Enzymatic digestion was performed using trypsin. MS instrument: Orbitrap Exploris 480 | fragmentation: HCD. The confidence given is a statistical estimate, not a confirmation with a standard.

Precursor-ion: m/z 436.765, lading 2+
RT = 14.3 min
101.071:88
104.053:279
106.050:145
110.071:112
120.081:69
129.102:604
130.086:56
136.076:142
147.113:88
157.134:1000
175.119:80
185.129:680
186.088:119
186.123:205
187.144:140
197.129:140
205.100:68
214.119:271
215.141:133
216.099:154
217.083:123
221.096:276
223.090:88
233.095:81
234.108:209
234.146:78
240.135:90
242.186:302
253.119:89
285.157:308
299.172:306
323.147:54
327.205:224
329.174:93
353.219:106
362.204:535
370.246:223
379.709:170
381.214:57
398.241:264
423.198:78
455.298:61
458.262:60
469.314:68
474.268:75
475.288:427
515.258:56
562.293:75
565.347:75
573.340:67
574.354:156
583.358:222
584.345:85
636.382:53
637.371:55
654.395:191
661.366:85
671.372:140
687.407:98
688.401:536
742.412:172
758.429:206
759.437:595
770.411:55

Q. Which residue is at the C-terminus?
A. Serine, i.e. S.

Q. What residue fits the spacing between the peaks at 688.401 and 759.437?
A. For a gap of 71.036, the match is alanine (A), with residue mass 71.037.

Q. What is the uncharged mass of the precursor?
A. Evaluating 2 × (m/z − 1.00728) gives 871.515 Da.

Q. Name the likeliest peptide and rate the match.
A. IANVLKQS
Estimated confidence: 0.99

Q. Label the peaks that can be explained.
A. 106.050 (y1); 234.108 (y2); 362.204 (y3); 475.288 (y4); 574.354 (y5); 688.401 (y6); 759.437 (y7); 185.129 (b2); 299.172 (b3); 398.241 (b4); 216.099 (y2-18); 217.083 (y2-17); 458.262 (y4-17); 671.372 (y6-17); 742.412 (y7-17); 381.214 (b4-17); 157.134 (a2); 370.246 (a4); 186.088 (int AN); 186.123 (int NV-28); 214.119 (int NV); 242.186 (int LK); 285.157 (int ANV); 327.205 (int NVL); 455.298 (int NVLK); 469.314 (int VLKQ); 101.071 (imm Q)

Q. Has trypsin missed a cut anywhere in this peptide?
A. Missed cleavages: 1; C-terminal to K6.

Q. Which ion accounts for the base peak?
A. The ion a2 accounts for m/z 157.134: the first 2 residues (IA), charge 1+, minus CO.

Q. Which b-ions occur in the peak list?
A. b2, b3 and b4.

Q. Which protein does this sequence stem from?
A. S-layer protein (slp, Q6M088, Methanococcus maripaludis), residues 297 to 304.